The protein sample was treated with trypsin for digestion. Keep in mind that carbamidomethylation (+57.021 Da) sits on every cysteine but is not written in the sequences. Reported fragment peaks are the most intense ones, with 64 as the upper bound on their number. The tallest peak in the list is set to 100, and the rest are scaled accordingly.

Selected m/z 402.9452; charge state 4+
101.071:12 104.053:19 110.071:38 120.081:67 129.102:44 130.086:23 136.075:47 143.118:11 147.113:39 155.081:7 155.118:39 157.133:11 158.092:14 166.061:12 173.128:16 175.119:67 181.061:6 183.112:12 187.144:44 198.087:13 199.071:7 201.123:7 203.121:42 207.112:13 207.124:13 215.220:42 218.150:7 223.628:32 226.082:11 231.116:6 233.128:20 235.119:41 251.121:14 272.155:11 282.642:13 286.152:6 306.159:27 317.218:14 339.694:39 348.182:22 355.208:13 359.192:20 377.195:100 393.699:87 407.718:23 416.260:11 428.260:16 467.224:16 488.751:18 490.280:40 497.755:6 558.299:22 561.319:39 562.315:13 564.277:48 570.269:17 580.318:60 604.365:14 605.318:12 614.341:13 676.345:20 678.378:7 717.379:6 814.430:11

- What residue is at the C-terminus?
  The residue is lysine (K).

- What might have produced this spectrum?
  VMFGSDSAPHPQHAK (0.99)

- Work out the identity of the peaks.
  101.07 -> imm(Q); 104.05 -> imm(M); 110.07 -> imm(H); 120.08 -> imm(F); 129.10 -> y1-H2O; 130.09 -> y1-NH3; 147.11 -> y1; 201.12 -> y2-NH3; 203.12 -> a2; 218.15 -> y2; 231.12 -> b2; 355.21 -> y3; 359.19 -> y6^2+; 407.72 -> y7^2+; 580.32 -> y5; 717.38 -> y6; 814.43 -> y7